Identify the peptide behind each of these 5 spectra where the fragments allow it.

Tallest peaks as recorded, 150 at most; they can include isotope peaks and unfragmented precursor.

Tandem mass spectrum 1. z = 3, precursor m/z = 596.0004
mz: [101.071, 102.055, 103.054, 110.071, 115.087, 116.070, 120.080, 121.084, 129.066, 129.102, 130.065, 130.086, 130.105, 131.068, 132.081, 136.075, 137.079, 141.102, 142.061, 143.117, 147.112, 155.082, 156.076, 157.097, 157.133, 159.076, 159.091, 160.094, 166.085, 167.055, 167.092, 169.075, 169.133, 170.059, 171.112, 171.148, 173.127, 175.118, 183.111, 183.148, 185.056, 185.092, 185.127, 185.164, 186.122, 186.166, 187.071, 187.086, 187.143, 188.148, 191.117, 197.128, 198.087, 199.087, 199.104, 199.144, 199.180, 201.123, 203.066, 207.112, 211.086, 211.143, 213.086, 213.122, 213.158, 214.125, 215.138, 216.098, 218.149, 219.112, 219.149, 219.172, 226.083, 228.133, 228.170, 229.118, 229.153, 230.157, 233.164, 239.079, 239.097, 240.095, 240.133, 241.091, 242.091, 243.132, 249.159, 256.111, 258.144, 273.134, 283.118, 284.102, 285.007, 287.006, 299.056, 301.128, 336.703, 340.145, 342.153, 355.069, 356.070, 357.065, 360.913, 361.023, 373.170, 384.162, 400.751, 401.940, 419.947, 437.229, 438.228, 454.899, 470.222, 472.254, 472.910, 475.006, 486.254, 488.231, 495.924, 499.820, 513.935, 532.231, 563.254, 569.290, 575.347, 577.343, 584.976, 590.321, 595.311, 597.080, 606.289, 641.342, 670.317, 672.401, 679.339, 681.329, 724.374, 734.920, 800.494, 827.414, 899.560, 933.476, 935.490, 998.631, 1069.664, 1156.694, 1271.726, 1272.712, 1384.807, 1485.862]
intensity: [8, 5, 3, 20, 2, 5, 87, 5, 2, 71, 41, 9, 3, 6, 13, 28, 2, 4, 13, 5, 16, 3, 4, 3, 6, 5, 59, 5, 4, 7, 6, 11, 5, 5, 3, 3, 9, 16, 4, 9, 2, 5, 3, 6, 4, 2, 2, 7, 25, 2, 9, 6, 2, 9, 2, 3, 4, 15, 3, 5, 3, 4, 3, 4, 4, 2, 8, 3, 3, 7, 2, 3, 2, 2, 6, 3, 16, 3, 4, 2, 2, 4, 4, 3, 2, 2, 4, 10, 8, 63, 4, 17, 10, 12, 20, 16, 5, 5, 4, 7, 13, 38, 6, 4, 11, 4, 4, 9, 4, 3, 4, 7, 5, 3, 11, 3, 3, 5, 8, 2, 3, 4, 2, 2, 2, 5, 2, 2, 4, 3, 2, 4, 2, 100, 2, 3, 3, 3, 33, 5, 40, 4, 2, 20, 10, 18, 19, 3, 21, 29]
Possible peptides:
#1 NWTLDSAAVK[Methyl]PTLSIR (prob. 35%)
Peaks accounted for: immonium W = 159.091 | immonium W M+1 = 160.094 | y1 = 175.118 | a2 = 273.134 | b2-18 = 283.118 | b2-17 = 284.102 | b2 = 301.128 | b3-18 = 384.162 | y9^2 = 499.820 | precursor-17^3 = 590.321 | y14-17^2 = 734.920 | y9 = 998.631 | y10 = 1069.664 | y11 = 1156.694 | y12 = 1271.726 | y13 = 1384.807 | y14 = 1485.862

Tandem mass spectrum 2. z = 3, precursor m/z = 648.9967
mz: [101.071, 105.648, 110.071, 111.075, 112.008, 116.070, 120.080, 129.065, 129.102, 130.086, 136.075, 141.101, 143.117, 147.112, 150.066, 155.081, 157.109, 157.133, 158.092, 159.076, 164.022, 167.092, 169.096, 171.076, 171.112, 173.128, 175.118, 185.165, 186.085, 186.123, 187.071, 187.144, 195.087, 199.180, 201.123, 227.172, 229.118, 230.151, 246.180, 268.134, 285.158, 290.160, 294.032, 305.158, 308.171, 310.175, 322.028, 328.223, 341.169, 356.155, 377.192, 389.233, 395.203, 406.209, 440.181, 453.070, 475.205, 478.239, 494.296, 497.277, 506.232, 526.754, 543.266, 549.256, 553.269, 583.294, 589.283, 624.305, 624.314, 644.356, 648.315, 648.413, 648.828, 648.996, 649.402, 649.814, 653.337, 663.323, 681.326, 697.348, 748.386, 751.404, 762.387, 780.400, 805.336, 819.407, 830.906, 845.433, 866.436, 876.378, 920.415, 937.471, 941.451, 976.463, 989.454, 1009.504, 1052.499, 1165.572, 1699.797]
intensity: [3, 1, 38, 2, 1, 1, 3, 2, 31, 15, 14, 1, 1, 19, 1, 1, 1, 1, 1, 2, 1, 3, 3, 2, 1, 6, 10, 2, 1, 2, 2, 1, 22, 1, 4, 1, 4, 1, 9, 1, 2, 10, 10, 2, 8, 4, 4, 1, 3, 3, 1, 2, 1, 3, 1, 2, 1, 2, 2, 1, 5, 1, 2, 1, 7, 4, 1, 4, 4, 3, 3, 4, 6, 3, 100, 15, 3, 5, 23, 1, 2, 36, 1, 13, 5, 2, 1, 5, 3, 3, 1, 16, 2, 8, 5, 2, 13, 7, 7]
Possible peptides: not identified

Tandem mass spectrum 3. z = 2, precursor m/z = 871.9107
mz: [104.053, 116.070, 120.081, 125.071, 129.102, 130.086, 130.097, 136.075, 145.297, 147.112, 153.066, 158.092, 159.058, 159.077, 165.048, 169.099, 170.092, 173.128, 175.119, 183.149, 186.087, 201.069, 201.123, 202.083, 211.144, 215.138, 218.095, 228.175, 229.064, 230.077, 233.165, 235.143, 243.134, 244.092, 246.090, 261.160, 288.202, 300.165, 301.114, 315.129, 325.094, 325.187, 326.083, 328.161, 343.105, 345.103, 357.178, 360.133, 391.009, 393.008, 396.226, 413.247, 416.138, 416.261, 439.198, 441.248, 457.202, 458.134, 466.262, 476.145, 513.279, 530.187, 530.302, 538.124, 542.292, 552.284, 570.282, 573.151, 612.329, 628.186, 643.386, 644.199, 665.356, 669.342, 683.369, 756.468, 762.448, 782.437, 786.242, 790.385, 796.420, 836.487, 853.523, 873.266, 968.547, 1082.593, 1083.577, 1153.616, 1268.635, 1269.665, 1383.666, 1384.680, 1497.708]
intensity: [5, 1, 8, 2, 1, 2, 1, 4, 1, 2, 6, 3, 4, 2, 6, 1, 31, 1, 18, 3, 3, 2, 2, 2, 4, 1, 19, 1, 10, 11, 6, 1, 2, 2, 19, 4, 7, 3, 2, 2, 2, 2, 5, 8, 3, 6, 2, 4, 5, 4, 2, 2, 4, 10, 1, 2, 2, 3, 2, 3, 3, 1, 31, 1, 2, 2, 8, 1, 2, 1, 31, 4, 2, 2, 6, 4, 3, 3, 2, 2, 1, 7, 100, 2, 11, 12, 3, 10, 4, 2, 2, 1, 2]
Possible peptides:
#1 NMNDDANDPILNQIR (prob. 99%)
Modified residues: none | Backbone bonds with an ion: 12 of 14 | Peptide ends: one end was not made by the enzyme
Peaks accounted for: immonium M = 104.053 | y1-17 = 158.092 | y1 = 175.119 | internal PI-28 = 183.149 | internal AN = 186.087 | internal ND-28 = 202.083 | internal PI = 211.144 | a2 = 218.095 | b2-17 = 229.064 | internal ND = 230.077 | b2 = 246.090 | y2 = 288.202 | internal DAN = 301.114 | b3-17 = 343.105 | internal NDD = 345.103 | b3 = 360.133 | internal NDDA = 416.138 | y3 = 416.261 | b4-17 = 458.134 | internal MNDD = 476.145 | y4-17 = 513.279 | y4 = 530.302 | b5-17 = 573.151 | y5 = 643.386 | b6-17 = 644.199 | y6 = 756.468 | y7-17 = 836.487 | y7 = 853.523 | y8 = 968.547 | y9 = 1082.593 | y10 = 1153.616 | y12 = 1383.666 | y12 M+1 = 1384.680 | y13 = 1497.708

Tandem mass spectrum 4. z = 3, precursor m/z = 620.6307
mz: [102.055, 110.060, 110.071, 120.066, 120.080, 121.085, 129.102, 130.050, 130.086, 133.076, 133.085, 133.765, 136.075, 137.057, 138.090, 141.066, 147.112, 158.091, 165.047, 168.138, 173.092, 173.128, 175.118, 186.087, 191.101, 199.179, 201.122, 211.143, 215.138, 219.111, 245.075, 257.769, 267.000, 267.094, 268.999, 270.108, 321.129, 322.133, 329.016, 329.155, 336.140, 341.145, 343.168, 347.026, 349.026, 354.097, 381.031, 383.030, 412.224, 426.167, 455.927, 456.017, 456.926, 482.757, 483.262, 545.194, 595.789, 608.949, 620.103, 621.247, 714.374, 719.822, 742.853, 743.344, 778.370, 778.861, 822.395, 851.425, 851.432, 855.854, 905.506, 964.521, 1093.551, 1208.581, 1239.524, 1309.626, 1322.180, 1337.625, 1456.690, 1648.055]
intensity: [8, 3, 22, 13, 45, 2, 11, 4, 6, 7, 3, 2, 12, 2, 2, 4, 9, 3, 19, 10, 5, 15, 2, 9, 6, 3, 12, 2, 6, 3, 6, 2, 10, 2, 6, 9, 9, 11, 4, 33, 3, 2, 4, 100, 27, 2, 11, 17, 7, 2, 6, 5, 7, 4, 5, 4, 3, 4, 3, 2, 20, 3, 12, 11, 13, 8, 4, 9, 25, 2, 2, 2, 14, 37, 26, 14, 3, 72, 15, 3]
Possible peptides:
#1 LRSELDHLEDEFANAT (prob. 99%)
Modified residues: none | Backbone bonds with an ion: 10 of 15 | Peptide ends: one end was not made by the enzyme
Peaks accounted for: y1-18 = 102.055 | immonium H = 110.071 | y1 = 120.066 | immonium F = 120.080 | immonium F M+1 = 121.085 | y2-18 = 173.092 | y2 = 191.101 | b8^2 = 482.757 | b8^2 M+1 = 483.262 | b10-18^2 = 595.789 | b6 = 714.374 | b12^2 = 742.853 | b13^2 = 778.370 | b7 = 851.432 | b8 = 964.521 | b9 = 1093.551 | b10 = 1208.581 | a11 = 1309.626 | b11 = 1337.625

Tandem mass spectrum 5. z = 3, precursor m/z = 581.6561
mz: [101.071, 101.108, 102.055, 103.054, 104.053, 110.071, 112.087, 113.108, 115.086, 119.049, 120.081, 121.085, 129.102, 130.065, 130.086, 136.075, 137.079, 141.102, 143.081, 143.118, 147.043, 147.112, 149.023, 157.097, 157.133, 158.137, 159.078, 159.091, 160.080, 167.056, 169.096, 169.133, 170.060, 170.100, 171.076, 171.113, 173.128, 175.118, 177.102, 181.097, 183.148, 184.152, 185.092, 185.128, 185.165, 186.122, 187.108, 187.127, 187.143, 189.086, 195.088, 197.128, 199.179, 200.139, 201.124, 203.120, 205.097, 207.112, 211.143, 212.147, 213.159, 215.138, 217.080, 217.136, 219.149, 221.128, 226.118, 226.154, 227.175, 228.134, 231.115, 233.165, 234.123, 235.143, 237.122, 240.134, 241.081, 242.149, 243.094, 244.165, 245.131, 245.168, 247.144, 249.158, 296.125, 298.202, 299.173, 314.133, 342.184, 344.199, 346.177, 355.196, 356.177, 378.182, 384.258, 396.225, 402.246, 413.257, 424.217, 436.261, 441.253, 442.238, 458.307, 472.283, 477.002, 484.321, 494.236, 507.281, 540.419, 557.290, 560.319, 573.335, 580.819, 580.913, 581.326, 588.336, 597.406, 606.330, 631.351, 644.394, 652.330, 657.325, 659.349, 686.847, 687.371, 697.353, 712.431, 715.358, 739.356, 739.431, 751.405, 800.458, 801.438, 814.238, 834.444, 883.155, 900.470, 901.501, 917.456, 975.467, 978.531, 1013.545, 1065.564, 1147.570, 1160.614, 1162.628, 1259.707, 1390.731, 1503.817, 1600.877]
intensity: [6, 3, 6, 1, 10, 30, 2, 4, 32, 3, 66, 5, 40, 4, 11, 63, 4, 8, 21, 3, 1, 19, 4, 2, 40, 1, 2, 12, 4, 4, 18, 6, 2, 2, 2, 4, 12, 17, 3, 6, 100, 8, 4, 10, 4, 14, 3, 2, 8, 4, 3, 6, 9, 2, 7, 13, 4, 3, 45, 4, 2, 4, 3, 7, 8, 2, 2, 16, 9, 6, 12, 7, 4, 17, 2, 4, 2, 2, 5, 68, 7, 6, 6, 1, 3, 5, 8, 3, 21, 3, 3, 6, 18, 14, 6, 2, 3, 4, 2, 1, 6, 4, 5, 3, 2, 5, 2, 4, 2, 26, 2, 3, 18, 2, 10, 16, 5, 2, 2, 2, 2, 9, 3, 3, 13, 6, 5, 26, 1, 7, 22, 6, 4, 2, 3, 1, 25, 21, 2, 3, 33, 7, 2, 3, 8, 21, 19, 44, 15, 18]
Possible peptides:
#1 AAPIMVFIK[Carbamidomethyl]GTPSEPK (prob. 75%)
Peaks accounted for: immonium K = 101.108 | immonium E = 102.055 | immonium M = 104.053 | a2 = 115.086 | immonium F = 120.081 | immonium F M+1 = 121.085 | y1-18 = 129.102 | y1-17 = 130.086 | b2 = 143.081 | y1 = 147.112 | y3^2 = 187.108 | y2-18 = 226.154 | b3 = 240.134 | y2 = 244.165 | y2 M+1 = 245.168 | internal PSE-18 = 296.125 | internal PSE = 314.133 | internal PIM = 342.184 | internal IMV = 344.199 | y3-18 = 355.196 | y3-17 = 356.177 | internal MVF = 378.182 | internal PIMV = 441.253 | y9^2 = 507.281 | y5 = 557.290 | y7-18 = 697.353 | y7 = 715.358 | y8 = 900.470 | y9 = 1013.545 | y10 = 1160.614 | y11 = 1259.707 | y12 = 1390.731 | y13 = 1503.817 | y14 = 1600.877

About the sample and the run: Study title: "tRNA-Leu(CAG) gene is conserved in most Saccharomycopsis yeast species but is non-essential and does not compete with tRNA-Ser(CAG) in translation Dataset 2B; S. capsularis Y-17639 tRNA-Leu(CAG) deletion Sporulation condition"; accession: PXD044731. Sample source (organism): Saccharomycopsis capsularis. Conditions of this sample: strain: NRRL Y-17639; genotype: tRNA-Leu(CAG) deletion; material: cells; treatment: sporulation condition; medium: YM agar; time: 24 days at 25 °C. Protease for the digest: trypsin. The instrument was Q Exactive. Where isotope peaks gave a fragment's charge, it was converted to its singly charged m/z.